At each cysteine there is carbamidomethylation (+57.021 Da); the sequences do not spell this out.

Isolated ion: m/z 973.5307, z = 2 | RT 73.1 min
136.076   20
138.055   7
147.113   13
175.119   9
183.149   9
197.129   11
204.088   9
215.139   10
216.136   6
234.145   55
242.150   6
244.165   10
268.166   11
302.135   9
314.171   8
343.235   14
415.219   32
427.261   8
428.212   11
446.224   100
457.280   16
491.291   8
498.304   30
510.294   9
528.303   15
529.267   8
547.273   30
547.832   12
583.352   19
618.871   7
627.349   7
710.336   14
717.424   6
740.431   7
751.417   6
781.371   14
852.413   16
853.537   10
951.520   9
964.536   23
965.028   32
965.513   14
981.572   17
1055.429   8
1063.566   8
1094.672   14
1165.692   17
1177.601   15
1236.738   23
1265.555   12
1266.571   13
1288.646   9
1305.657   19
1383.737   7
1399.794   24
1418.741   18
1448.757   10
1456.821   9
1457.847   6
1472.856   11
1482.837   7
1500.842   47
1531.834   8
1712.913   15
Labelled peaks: [(136.076, "Imm-Y"), (147.113, "y1+"), (216.136, "y2-H2O+"), (234.145, "y2+"), (242.150, "int. IQ"), (428.212, "y4-H2O+"), (446.224, "y4+"), (491.291, "b8++"), (498.304, "b4+"), (529.267, "y5-H2O+"), (547.273, "y5+"), (547.832, "b9++"), (583.352, "b10++"), (618.871, "b11++"), (627.349, "b5+"), (710.336, "y6+"), (740.431, "b6+"), (781.371, "y7+"), (852.413, "y8+"), (964.536, "parent-H2O++"), (965.028, "parent-NH3++"), (981.572, "b8+"), (1165.692, "b10+"), (1236.738, "b11+"), (1399.794, "b12+"), (1448.757, "y13+"), (1472.856, "a13+"), (1482.837, "b13-H2O+"), (1500.842, "b13+"), (1712.913, "b15+")]
ID: RLIDEIIQIAAYTPDSK - 99%
Modified residues: none
Formula: C87H144N22O28
Mass error: -2.7 ppm
Bonds covered: 11 of 16
From protein: Maternal protein exuperantia (PSYICH_LOCUS9184, A0A9P0GGP8)
Protein positions: 45-61
Organism: Psylliodes chrysocephalus
Observed mass: 1945.047 Da

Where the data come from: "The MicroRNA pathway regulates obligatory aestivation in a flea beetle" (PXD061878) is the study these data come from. The origin of the sample is Psylliodes chrysocephalus. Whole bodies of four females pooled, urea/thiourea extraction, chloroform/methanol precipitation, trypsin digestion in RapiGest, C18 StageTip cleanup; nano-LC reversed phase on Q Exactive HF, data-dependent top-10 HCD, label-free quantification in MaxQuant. Experimental condition: material: whole body, adult females (pool of 4). Proteins were subjected to digestion with trypsin. Frag. method: HCD.